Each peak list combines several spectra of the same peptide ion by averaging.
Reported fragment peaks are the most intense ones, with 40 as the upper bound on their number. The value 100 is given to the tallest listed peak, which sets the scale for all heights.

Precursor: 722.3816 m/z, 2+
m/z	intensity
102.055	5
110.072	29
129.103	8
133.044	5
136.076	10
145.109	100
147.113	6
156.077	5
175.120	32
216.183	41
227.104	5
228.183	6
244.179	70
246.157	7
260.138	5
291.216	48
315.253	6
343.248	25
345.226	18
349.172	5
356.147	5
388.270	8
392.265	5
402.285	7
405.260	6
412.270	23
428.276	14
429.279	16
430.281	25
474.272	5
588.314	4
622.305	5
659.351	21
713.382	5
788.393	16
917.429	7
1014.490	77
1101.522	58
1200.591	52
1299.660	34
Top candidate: [iTRAQ4plex]-VVSPEEANEAVR (high, 99%)
Calculated mass: 1442.7487 Da | Order not fixed by the main ion series: A10-V11
Matched peaks:
102.055	5	immonium E
110.072	29	?
129.103	8	?
133.044	5	?
136.076	10	?
145.109	100	intact tag
147.113	6	?
156.077	5	?
175.120	32	y1
216.183	41	a1
227.104	5	internal PE
228.183	6	?
244.179	70	b1
246.157	7	?
260.138	5	?
291.216	48	?
315.253	6	a2
343.248	25	b2
345.226	18	y3
349.172	5	?
356.147	5	internal PEE
388.270	8	?
392.265	5	?
402.285	7	a3
405.260	6	?
412.270	23	b3-H2O
428.276	14	?
429.279	16	?
430.281	25	b3
474.272	5	y4
588.314	4	y5
622.305	5	?
659.351	21	y6
713.382	5	prec-H2O++
788.393	16	y7
917.429	7	y8
1014.490	77	y9
1101.522	58	y10
1200.591	52	y11
1299.660	34	?

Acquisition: The sample material stems from Plasmodium falciparum. The spectra were recorded with HCD fragmentation.